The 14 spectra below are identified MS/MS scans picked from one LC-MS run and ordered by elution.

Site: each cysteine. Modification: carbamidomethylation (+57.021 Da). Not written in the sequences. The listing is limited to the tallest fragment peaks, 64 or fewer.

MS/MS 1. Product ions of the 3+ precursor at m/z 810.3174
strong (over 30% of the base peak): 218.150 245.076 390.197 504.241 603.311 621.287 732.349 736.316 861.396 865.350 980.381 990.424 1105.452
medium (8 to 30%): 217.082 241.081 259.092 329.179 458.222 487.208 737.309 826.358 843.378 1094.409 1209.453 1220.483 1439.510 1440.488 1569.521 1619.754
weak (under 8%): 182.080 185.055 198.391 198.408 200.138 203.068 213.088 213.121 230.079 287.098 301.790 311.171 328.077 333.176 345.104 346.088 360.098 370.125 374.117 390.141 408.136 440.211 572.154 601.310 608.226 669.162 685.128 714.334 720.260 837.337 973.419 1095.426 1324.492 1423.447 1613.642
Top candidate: KAEEYDEDNDDDEEEVNGDAK 99%
Fragment assignments: 200.138 is b(2), 217.082 is internal-DE-CO, 218.150 is y(2), 230.079 is internal-DN, 241.081 is internal-EE-H2O, 245.076 is internal-DE, 259.092 is internal-EE, 287.098 is internal-NGD, 311.171 is b(3)-H2O, 329.179 is b(3), 333.176 is y(3), 345.104 is internal-DND, 346.088 is internal-DDD, 374.117 is internal-DEE, 390.197 is y(4), 408.136 is internal-EYD, 440.211 is b(4)-H2O, 458.222 is b(4), 487.208 is y(5)-NH3, 504.241 is y(5), 603.311 is y(6), 621.287 is b(5), 714.334 is y(7)-H2O, 720.260 is b(12)^2, 732.349 is y(7), 736.316 is b(6), 843.378 is y(8)-H2O, 861.396 is y(8), 865.350 is b(7), 973.419 is y(9)-NH3, 980.381 is b(8), 990.424 is y(9), 1094.409 is b(9), 1105.452 is y(10), 1209.453 is b(10), 1220.483 is y(11), 1324.492 is b(11), 1439.510 is b(12)

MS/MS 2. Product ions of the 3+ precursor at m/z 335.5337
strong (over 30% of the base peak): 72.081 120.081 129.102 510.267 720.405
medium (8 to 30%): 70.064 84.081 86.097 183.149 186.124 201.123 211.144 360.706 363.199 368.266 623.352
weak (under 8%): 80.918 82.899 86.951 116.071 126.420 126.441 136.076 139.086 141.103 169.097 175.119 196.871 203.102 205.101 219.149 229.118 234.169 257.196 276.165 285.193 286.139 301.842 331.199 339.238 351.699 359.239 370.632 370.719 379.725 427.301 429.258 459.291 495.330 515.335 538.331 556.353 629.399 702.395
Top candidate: VGKPLFSTR 99%
Fragment assignments: 70.064 is P immonium, 72.081 is V immonium, 84.081 is K-NH3 immonium, 86.097 is L/I immonium, 120.081 is F immonium, 129.102 is a(2), 139.086 is b(2)-H2O, 175.119 is y(1), 183.149 is internal-PL-CO, 186.124 is internal-GK, 211.144 is internal-PL, 257.196 is a(3), 276.165 is y(2), 285.193 is b(3), 339.238 is internal-KPL, 351.699 is y(6)-H2O^2, 360.706 is y(6)^2, 363.199 is y(3), 495.330 is b(5), 510.267 is y(4), 623.352 is y(5), 702.395 is y(6)-H2O, 720.405 is y(6)

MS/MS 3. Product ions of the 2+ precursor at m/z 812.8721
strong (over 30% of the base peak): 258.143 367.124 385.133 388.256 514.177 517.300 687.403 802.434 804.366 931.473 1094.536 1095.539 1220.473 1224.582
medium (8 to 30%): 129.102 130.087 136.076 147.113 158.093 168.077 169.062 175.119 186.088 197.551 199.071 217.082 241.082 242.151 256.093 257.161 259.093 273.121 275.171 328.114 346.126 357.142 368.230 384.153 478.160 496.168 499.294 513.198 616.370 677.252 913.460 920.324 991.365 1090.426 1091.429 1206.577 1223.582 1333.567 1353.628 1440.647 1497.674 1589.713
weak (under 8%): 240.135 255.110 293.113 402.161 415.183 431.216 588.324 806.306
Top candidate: QGSEEYEDAVELQK 99%
Fragment assignments: 129.102 is y(1)-H2O, 130.087 is y(1)-NH3, 136.076 is Y immonium, 147.113 is y(1), 158.093 is a(2), 168.077 is b(2)-H2O, 169.062 is b(2)-NH3, 186.088 is b(2), 199.071 is internal-SE-H2O, 217.082 is internal-SE, 241.082 is internal-EE-H2O, 242.151 is internal-LQ, 255.110 is b(3)-H2O, 256.093 is b(3)-NH3, 257.161 is y(2)-H2O, 258.143 is y(2)-NH3, 259.093 is internal-EE, 273.121 is b(3), 275.171 is y(2), 293.113 is internal-EY, 328.114 is internal-SEE-H2O, 346.126 is internal-SEE, 384.153 is b(4)-H2O, 385.133 is b(4)-NH3, 388.256 is y(3), 402.161 is b(4), 415.183 is internal-EDAV, 499.294 is y(4)-H2O, 513.198 is b(5)-H2O, 514.177 is b(5)-NH3, 517.300 is y(4), 616.370 is y(5), 687.403 is y(6), 802.434 is y(7), 804.366 is precursor-NH3^2, 913.460 is y(8)-H2O, 920.324 is b(8)-H2O, 931.473 is y(8), 991.365 is b(9)-H2O, 1090.426 is b(10)-H2O, 1091.429 is b(10)-NH3, 1094.536 is y(9), 1095.539 is y(9) iso1, 1220.473 is b(11)-NH3, 1223.582 is y(10)

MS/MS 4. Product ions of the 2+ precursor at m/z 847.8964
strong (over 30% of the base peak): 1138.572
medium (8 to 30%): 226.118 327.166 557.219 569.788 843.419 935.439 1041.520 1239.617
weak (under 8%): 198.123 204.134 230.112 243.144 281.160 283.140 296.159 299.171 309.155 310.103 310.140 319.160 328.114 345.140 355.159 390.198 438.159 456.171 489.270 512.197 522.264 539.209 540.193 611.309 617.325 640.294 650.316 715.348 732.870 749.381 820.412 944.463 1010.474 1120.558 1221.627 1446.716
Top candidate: DDPQTPPTPEQVADGK 99%
Fragment assignments: 198.123 is internal-PQ-CO, 204.134 is y(2), 226.118 is internal-PQ, 230.112 is internal-QT, 296.159 is internal-TPP, 299.171 is internal-QVA, 309.155 is internal-PQT-H2O, 310.103 is b(3)-H2O, 319.160 is y(3), 327.166 is internal-PQT, 328.114 is b(3), 355.159 is internal-PEQ, 390.198 is y(4), 438.159 is b(4)-H2O, 456.171 is b(4), 489.270 is y(5), 539.209 is b(5)-H2O, 540.193 is b(5)-NH3, 557.219 is b(5), 569.788 is y(11)^2, 611.309 is y(12)-H2O^2, 617.325 is y(6), 640.294 is internal-PEQVAD, 650.316 is internal-PPTPEQ, 732.870 is y(14)^2, 843.419 is y(8), 944.463 is y(9), 1041.520 is y(10), 1120.558 is y(11)-H2O, 1138.572 is y(11), 1239.617 is y(12), 1446.716 is y(14)-H2O

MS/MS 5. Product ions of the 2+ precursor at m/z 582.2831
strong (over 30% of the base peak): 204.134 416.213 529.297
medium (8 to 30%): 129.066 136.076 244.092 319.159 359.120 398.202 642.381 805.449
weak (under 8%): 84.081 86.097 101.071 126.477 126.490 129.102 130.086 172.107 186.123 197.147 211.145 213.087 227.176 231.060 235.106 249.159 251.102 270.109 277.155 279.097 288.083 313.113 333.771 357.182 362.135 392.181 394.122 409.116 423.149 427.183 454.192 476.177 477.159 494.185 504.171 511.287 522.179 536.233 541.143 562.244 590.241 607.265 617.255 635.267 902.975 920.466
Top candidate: AGDDYLLPDGK 99%
Fragment assignments: 84.081 is K-NH3 immonium, 86.097 is L/I immonium, 101.071 is a(2), 129.066 is b(2), 129.102 is y(1)-H2O, 130.086 is y(1)-NH3, 136.076 is Y immonium, 186.123 is y(2)-H2O, 204.134 is y(2), 211.145 is internal-LP, 213.087 is internal-PD, 227.176 is internal-LL, 231.060 is internal-DD, 244.092 is b(3), 249.159 is internal-YL-CO, 251.102 is internal-DY-CO, 270.109 is internal-PDG, 277.155 is internal-YL, 279.097 is internal-DY, 288.083 is internal-GDD, 319.159 is y(3), 359.120 is b(4), 392.181 is internal-DYL, 394.122 is internal-DDY, 398.202 is y(4)-H2O, 416.213 is y(4), 494.185 is a(5), 504.171 is b(5)-H2O, 511.287 is y(5)-H2O, 522.179 is b(5), 529.297 is y(5), 617.255 is b(6)-H2O, 635.267 is b(6), 642.381 is y(6), 805.449 is y(7), 920.466 is y(8)

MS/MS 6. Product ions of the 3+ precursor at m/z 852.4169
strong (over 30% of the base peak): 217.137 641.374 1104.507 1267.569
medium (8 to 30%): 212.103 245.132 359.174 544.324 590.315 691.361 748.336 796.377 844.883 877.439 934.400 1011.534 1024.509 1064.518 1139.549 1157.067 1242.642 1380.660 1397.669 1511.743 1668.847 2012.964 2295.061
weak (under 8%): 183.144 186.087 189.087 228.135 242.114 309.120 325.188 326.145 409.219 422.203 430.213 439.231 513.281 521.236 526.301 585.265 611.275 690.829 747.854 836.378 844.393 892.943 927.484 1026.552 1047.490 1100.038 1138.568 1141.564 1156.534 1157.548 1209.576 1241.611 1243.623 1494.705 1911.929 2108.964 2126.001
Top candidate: MLNANTQDGVNGVTECPIPPGSRK 90%
Fragment assignments: 217.137 is a(2), 242.114 is internal-PGS, 245.132 is b(2), 359.174 is b(3), 430.213 is b(4), 526.301 is y(5)-H2O, 544.324 is y(5), 641.374 is y(6), 1011.534 is y(9), 1241.611 is y(11), 1397.669 is b(14)-H2O, 1511.743 is y(14), 2108.964 is b(20), 2126.001 is y(20)
Apparently also in the isolation window: NPNLYGLGEHSDSFR [z=2] - 212.103 is b(2), 326.145 is b(3), 409.219 is y(3), 439.231 is b(4), 611.275 is y(5), 748.336 is y(6), 934.400 is y(8), 1104.507 is y(10), 1267.569 is y(11)

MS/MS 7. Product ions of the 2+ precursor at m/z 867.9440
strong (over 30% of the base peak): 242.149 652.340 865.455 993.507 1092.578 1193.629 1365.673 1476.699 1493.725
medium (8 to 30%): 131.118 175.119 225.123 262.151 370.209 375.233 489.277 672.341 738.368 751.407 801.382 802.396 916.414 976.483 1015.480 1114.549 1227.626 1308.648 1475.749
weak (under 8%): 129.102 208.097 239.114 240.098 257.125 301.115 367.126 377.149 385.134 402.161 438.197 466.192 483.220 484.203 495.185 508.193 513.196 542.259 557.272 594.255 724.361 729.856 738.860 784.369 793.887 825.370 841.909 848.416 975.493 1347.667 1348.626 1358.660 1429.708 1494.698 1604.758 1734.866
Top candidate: LQQGDTVQNVYNISR 99%
Fragment assignments: 175.119 is y(1), 225.123 is b(2)-NH3, 242.149 is b(2), 257.125 is internal-QQ, 262.151 is y(2), 301.115 is internal-QGD, 370.209 is b(3), 375.233 is y(3), 402.161 is internal-QGDT, 489.277 is y(4), 542.259 is b(5), 652.340 is y(5), 724.361 is b(7)-H2O, 738.368 is y(13)-H2O^2, 738.860 is y(13)-NH3^2, 751.407 is y(6), 802.396 is y(14)-H2O^2, 848.416 is y(7)-NH3, 865.455 is y(7), 975.493 is y(8)-H2O, 976.483 is y(8)-NH3, 993.507 is y(8), 1092.578 is y(9), 1193.629 is y(10), 1308.648 is y(11), 1347.667 is y(12)-H2O, 1348.626 is y(12)-NH3, 1365.673 is y(12), 1475.749 is y(13)-H2O, 1476.699 is y(13)-NH3, 1493.725 is y(13), 1604.758 is y(14)-NH3, 1734.866 is precursor

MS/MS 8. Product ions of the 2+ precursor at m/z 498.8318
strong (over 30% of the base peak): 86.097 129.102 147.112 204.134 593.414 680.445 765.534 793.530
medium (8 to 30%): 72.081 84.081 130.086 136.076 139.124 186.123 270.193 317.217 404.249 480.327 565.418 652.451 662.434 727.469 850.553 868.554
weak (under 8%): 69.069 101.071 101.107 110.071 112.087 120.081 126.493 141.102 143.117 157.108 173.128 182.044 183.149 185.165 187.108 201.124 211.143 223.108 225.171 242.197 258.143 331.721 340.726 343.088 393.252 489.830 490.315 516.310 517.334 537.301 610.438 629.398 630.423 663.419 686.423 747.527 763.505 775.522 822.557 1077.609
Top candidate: RIPLLSIGK 99%
Fragment assignments: 84.081 is K-NH3 immonium, 86.097 is L/I immonium, 101.107 is K immonium, 112.087 is R-NH3 immonium, 129.102 is y(1)-H2O, 130.086 is y(1)-NH3, 147.112 is y(1), 173.128 is internal-LS-CO, 183.149 is internal-IP-CO, 186.123 is y(2)-H2O, 187.108 is y(2)-NH3, 201.124 is internal-LS, 204.134 is y(2), 211.143 is internal-IP, 242.197 is a(2), 258.143 is internal-SIG, 270.193 is b(2), 317.217 is y(3), 331.721 is b(6)-H2O^2, 340.726 is b(6)^2, 404.249 is y(4), 480.327 is b(4), 489.830 is precursor-H2O^2, 490.315 is precursor-NH3^2, 517.334 is y(5), 565.418 is a(5), 593.414 is b(5), 630.423 is y(6), 652.451 is a(6), 662.434 is b(6)-H2O, 663.419 is b(6)-NH3, 680.445 is b(6), 727.469 is y(7), 765.534 is a(7), 775.522 is b(7)-H2O, 793.530 is b(7), 822.557 is a(8), 850.553 is b(8)

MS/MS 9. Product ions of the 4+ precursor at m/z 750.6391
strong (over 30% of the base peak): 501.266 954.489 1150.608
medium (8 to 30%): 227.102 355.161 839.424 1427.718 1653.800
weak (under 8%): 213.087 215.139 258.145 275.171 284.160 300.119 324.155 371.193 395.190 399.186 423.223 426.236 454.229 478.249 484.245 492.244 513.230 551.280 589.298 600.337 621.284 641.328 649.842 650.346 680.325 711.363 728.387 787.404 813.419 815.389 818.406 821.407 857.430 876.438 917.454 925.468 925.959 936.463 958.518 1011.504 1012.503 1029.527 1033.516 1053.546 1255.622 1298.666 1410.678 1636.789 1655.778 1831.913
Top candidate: SPDVNKPTPPPPAEPEPVPVPEQVPEQK 99%
Fragment assignments: 213.087 is internal-PD, 227.102 is internal-EP, 258.145 is y(2)-NH3, 275.171 is y(2), 300.119 is b(3), 324.155 is internal-PEP, 355.161 is internal-PEQ, 371.193 is a(4), 395.190 is internal-PPAE, 399.186 is b(4), 423.223 is internal-PEPV, 454.229 is internal-VPEQ, 484.245 is y(4)-NH3, 492.244 is internal-PPPAE, 501.266 is y(4), 513.230 is b(5), 551.280 is internal-PVPEQ, 589.298 is internal-PPPPAE, 600.337 is y(5), 621.284 is internal-PPAEPE, 641.328 is b(6), 649.842 is b(13)^2, 650.346 is internal-PVPEQV, 680.325 is internal-PEQVPE, 711.363 is y(6)-NH3, 728.387 is y(6), 818.406 is b(16)-H2O^2, 821.407 is b(8)-H2O, 839.424 is b(8), 857.430 is y(7), 925.468 is b(18)^2, 936.463 is b(9), 954.489 is y(8), 1033.516 is b(10), 1053.546 is y(9), 1150.608 is y(10), 1298.666 is b(13), 1410.678 is b(14)-NH3, 1427.718 is b(14), 1636.789 is b(16)-NH3, 1653.800 is b(16), 1831.913 is b(18)-H2O

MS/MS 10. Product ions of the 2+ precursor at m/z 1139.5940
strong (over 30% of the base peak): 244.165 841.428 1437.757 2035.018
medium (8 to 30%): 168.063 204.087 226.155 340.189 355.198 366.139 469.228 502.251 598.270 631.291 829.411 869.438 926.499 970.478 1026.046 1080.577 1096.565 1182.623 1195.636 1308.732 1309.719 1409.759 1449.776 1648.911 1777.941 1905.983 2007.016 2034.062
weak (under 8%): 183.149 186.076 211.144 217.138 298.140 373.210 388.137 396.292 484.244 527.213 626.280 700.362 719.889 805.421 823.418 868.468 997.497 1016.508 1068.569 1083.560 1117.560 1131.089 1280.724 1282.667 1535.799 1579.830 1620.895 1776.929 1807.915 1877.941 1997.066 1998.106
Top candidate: VESVEREPAVVLEPIEEEPK 99%
Fragment assignments: 183.149 is internal-PI-CO, 211.144 is internal-PI, 226.155 is y(2)-H2O, 244.165 is y(2), 298.140 is b(3)-H2O, 340.189 is internal-LEP, 355.198 is y(3)-H2O, 373.210 is y(3), 388.137 is internal-EEE, 469.228 is internal-EPIE, 484.244 is y(4)-H2O, 502.251 is y(4), 598.270 is internal-PIEEE, 631.291 is y(5), 700.362 is b(6), 823.418 is y(7)-H2O, 829.411 is b(7), 841.428 is y(7), 970.478 is y(8), 997.497 is b(9), 1068.569 is a(10), 1083.560 is y(9), 1096.565 is b(10), 1131.089 is precursor-NH3^2, 1182.623 is y(10), 1195.636 is b(11), 1280.724 is a(12), 1308.732 is b(12), 1409.759 is a(13), 1437.757 is b(13), 1449.776 is y(13), 1776.929 is b(16), 1905.983 is b(17), 2007.016 is a(18), 2035.018 is b(18)

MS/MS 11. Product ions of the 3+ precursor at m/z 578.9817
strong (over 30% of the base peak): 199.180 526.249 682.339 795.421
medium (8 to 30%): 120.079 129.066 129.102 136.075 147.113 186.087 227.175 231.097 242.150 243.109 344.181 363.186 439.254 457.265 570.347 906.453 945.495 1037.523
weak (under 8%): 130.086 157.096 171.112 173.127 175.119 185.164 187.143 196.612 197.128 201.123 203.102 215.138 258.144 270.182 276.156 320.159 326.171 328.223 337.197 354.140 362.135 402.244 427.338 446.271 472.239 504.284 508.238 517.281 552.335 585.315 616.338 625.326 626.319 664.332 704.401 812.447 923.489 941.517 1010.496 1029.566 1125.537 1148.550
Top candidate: ILTELQGGQIGVYSEK 99%
Fragment assignments: 129.102 is y(1)-H2O, 130.086 is y(1)-NH3, 136.075 is Y immonium, 147.113 is y(1), 157.096 is internal-GV, 171.112 is internal-IG, 186.087 is internal-QG, 187.143 is internal-LT-CO, 197.128 is internal-LT-H2O, 199.180 is a(2), 203.102 is internal-TE-CO, 215.138 is internal-LT, 227.175 is b(2), 231.097 is internal-TE, 242.150 is internal-LQ, 243.109 is internal-QGG, 258.144 is y(2)-H2O, 270.182 is internal-IGV, 276.156 is y(2), 320.159 is internal-GVY, 326.171 is internal-LTE-H2O, 328.223 is b(3), 344.181 is internal-LTE, 363.186 is y(3), 439.254 is b(4)-H2O, 457.265 is b(4), 472.239 is internal-TELQ, 508.238 is y(4)-H2O, 526.249 is y(4), 552.335 is b(5)-H2O, 570.347 is b(5), 625.326 is y(5), 664.332 is y(6)-H2O, 682.339 is y(6), 795.421 is y(7), 812.447 is b(8), 906.453 is y(8)-NH3, 923.489 is y(8), 1037.523 is y(10), 1148.550 is y(11)-NH3

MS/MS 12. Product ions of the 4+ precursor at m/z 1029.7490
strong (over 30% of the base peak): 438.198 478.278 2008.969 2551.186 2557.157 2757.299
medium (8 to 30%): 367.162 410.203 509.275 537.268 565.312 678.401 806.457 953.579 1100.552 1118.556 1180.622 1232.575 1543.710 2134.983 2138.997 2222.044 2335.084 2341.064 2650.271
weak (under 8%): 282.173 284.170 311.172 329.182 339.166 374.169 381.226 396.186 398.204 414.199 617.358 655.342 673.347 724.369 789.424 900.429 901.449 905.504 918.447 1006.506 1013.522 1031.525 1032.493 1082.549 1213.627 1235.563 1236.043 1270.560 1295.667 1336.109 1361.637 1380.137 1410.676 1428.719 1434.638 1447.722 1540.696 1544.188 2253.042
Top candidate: ISVSSAQSSALSLQSISESDEPASSKEDDSSTVQLSPPHK 90%
Fragment assignments: 284.170 is y(2), 311.172 is internal-SLQ-H2O, 329.182 is internal-SLQ, 381.226 is y(3), 478.278 is y(4), 565.312 is y(5), 655.342 is b(7)-H2O, 673.347 is b(7), 678.401 is y(6), 789.424 is y(7)-NH3, 806.457 is y(7), 900.429 is b(10)-H2O, 905.504 is y(8), 918.447 is b(10), 1013.522 is b(11)-H2O, 1031.525 is b(11), 1100.552 is b(12)-H2O, 1118.556 is b(12), 1180.622 is y(11), 1213.627 is b(13)-H2O, 1235.563 is y(23)^2, 1270.560 is y(24)-NH3^2, 1295.667 is y(12), 1410.676 is y(13), 1428.719 is b(15)-H2O, 1434.638 is y(27)-NH3^2, 2138.997 is y(20), 2341.064 is y(22), 2557.157 is y(24), 2757.299 is y(26)

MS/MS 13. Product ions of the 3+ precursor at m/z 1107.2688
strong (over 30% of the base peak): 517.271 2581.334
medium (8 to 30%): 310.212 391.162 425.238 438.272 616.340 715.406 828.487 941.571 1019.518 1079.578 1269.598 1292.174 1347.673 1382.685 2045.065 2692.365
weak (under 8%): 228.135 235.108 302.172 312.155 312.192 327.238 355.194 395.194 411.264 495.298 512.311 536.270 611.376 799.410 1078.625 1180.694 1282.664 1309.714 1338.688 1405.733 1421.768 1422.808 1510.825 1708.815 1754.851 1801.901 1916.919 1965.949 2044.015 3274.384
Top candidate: SLTPIVQPDVLIQDSEYLETHLIVVPSSAR 90%
Fragment assignments: 228.135 is internal-VQ, 302.172 is b(3), 310.212 is internal-PIV, 312.155 is internal-PDV, 312.192 is internal-LTP, 425.238 is internal-PDVL, 438.272 is internal-PIVQ, 512.311 is b(5), 517.271 is y(5), 611.376 is b(6), 616.340 is y(6), 715.406 is y(7), 828.487 is y(8), 941.571 is y(9), 1078.625 is y(10), 1282.664 is y(23)-NH3^2, 2044.015 is y(18), 2581.334 is y(23), 2692.365 is y(24)-NH3

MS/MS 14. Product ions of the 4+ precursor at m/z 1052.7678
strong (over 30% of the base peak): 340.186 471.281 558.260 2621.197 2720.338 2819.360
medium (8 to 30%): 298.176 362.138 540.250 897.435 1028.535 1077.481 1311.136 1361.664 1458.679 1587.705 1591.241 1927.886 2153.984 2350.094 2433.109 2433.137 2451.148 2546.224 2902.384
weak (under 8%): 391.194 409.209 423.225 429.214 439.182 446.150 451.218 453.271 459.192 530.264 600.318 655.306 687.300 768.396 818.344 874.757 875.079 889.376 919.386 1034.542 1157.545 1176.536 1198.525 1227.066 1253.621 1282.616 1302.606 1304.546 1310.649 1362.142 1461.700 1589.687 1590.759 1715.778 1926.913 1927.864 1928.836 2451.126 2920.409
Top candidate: TDGGDTWGVTHALFEKPDPEPVTLGVVTMEPVTMEPLEI 90%
Fragment assignments: 298.176 is internal-PVT, 340.186 is internal-EPL, 362.138 is internal-TME, 423.225 is internal-PEPV, 429.214 is internal-PVTM, 439.182 is internal-PDPE, 446.150 is b(5), 453.271 is y(4)-H2O, 459.192 is internal-TMEP, 471.281 is y(4), 558.260 is internal-PVTME, 600.318 is y(5), 889.376 is b(9), 1028.535 is y(9), 1077.481 is b(20)^2, 1198.525 is b(12), 1282.616 is b(24)^2, 1302.606 is b(25)-NH3^2, 1311.136 is b(25)^2, 1458.679 is b(14), 1587.705 is b(15), 1590.759 is b(30)^2, 1715.778 is b(16), 1927.886 is b(18), 2153.984 is b(20), 2350.094 is b(22), 2433.137 is b(23)-H2O, 2451.148 is b(23), 2546.224 is b(24)-H2O, 2720.338 is b(26), 2819.360 is b(27), 2902.384 is b(28)-H2O, 2920.409 is b(28)

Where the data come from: The sample was taken from Sordaria macrospora. Conditions of this sample: strain: R19027 (wild type); genotype: wild type; genome: PRJNA391581; material: mycelium; time: 7 days; medium: BMM liquid medium; method: trypsin digestion, pH 8. The protease here was trypsin.